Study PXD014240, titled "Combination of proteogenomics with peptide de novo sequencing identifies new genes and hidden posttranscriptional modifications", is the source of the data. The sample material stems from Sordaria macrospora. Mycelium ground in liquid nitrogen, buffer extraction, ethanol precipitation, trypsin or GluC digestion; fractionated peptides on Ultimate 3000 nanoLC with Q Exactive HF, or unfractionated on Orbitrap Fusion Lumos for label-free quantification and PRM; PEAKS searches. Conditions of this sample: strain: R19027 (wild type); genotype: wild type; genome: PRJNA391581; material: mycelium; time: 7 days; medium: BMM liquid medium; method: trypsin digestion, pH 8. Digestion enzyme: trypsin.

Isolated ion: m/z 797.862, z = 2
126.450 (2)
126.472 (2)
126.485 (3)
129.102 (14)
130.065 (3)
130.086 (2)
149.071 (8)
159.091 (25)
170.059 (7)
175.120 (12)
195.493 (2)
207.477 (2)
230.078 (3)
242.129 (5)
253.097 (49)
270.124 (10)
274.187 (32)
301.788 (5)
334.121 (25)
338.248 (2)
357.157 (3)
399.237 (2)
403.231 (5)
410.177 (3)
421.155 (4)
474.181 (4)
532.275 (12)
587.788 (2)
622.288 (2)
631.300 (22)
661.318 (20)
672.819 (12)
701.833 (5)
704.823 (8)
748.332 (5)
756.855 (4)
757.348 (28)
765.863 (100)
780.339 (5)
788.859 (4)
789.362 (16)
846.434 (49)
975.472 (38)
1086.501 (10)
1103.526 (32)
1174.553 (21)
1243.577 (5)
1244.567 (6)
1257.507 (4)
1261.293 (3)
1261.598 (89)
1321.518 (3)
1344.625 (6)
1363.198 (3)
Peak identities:
  175.120 y(1) +R
  274.187 y(2) +V
  403.231 y(3) +E
  532.275 y(4) +E
  661.318 y(5) +E
  846.434 y(7) +GK
  975.472 y(8) +E
  1103.526 y(9) +Q
  1174.553 y(10) +A
  587.788 y(10)++
  1261.598 y(11) +S
  631.300 y(11)++
  704.823 y(12)++ +M[+15.9949]
  334.121 b(2) +WM[+15.9949]
  421.155 b(3) +S
  1321.518 b(11)
  1086.501 y(9)-NH3
  1243.577 y(11)-H2O
  1244.567 y(11)-NH3
  622.288 y(11)-H2O++
  672.819 y(12)-CH4SO++
  270.124 b(2)-CH4SO
  357.157 b(3)-CH4SO
  474.181 b(4)-H2O
  765.863 precursor-CH4SO++
  788.859 precursor-H2O++
  789.362 precursor-NH3++
  159.091 imm. W
Peptide call: WM[+15.9949]SAQEGKEEEVR - confident, 99%
Modified residues: oxidation on M2
Formula: C66H103N19O25S
Bond coverage: 11 of 12
Taxon: Sordaria macrospora
Observed mass: 1593.709 Da
Residues the ladder does not order: G7-K8